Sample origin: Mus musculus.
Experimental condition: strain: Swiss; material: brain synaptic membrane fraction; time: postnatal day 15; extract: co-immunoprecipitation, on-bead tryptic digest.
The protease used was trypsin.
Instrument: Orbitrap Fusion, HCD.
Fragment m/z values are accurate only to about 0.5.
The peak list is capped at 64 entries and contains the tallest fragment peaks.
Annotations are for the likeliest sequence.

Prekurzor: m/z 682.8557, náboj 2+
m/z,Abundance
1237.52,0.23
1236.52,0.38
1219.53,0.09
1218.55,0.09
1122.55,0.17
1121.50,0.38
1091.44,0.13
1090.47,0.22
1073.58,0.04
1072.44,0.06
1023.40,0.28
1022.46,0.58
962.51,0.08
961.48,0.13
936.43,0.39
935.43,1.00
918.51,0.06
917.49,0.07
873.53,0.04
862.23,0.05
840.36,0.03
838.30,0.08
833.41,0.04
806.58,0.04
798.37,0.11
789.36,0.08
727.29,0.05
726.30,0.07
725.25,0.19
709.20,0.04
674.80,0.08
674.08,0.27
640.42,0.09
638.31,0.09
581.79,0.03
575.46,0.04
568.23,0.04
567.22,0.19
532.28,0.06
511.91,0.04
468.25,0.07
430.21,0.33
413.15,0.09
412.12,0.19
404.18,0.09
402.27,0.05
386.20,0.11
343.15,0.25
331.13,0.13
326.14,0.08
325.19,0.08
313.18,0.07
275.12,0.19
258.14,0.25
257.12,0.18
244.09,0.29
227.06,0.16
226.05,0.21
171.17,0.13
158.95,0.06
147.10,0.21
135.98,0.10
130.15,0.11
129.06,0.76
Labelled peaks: 129.06 y1-H2O, 135.98 Y immonium, 147.10 y1, 226.05 b2-H2O, 244.09 b2, 257.12 y2-H2O, 258.14 y2-NH3, 275.12 y2, 325.19 b3-H2O, 343.15 b3, 386.20 y3-H2O, 402.27 a4, 404.18 y3, 412.12 b4-H2O, 430.21 b4, 468.25 y8²⁺, 511.91 y9²⁺, 567.22 y4, 568.23 y4 isotope, 638.31 y5, 640.42 b6, 674.08 parent-H2O²⁺, 709.20 b7-H2O, 725.25 y6, 726.30 y6 isotope, 798.37 b8, 838.30 y7, 917.49 y8-H2O, 935.43 y8, 936.43 y8 isotope, 961.48 b9, 962.51 b9 isotope, 1022.46 y9, 1023.40 y9 isotope, 1072.44 b10-H2O, 1090.47 b10, 1091.44 b10 isotope, 1121.50 y10, 1122.55 y10 isotope, 1218.55 b11, 1219.53 y11-NH3, 1236.52 y11, 1237.52 y11 isotope
Proposed peptides:
1. KDVSPLSAYEQK (firm)
Precursor mass error: -1.1 ppm; Bonds covered: 11 of 11; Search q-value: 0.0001; Protein: EH domain-binding protein 1 (Ehbp1, Q69ZW3); Location: 716-727; Order not fixed by the main ion series: none